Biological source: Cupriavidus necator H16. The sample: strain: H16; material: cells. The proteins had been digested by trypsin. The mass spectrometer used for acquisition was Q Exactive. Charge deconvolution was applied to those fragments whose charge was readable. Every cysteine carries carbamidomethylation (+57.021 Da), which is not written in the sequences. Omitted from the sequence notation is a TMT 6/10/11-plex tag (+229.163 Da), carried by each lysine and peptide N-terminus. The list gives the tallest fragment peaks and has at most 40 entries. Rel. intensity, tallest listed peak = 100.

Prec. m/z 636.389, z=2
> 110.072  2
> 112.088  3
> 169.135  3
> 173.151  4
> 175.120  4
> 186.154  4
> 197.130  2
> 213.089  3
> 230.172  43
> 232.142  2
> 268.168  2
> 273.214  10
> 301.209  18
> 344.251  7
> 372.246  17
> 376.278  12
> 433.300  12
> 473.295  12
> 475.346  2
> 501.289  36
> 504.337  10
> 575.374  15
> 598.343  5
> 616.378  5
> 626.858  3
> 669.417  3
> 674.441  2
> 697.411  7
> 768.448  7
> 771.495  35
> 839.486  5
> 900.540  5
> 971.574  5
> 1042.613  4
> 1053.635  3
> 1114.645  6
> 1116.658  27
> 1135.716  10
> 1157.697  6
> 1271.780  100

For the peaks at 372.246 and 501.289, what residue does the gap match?
Between the peaks lies a gap of 129.043, matching glutamine (Q) with deamidation, for which the residue mass is 129.043.

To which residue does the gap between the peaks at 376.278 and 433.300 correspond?
Gap of 57.022 observed, consistent with residue mass 57.021 for glycine (G).

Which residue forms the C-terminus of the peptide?
K = lysine.

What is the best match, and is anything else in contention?
1. AAQ[+0.9840]PVAAGK, 99%

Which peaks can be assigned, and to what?
| m/z | ion |
|---|---|
| 169.14 | int PV-CO |
| 197.13 | int PV |
| 230.17 | intact tag |
| 268.17 | int PVA |
| 273.21 | a1 |
| 301.21 | b1 |
| 344.25 | a2 |
| 372.25 | b2 |
| 376.28 | y1 |
| 433.30 | y2 |
| 473.30 | a3 |
| 501.29 | b3 |
| 504.34 | y3 |
| 575.37 | y4 |
| 598.34 | b4 |
| 669.42 | a5 |
| 674.44 | y5 |
| 697.41 | b5 |
| 768.45 | b6 |
| 771.50 | y6 |
| 839.49 | b7 |
| 900.54 | y7 |
| 971.57 | y8 |
| 1271.78 | precursor |

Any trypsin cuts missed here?
There are none.

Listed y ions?
y1, y2, y3, y4, y5, y6, y7 and y8.

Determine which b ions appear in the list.
b1, b2, b3, b4, b5, b6 and b7.

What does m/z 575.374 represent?
The peak at m/z 575.374 comes from y4, that is, the last 4 residues (AAGK), charge 1+.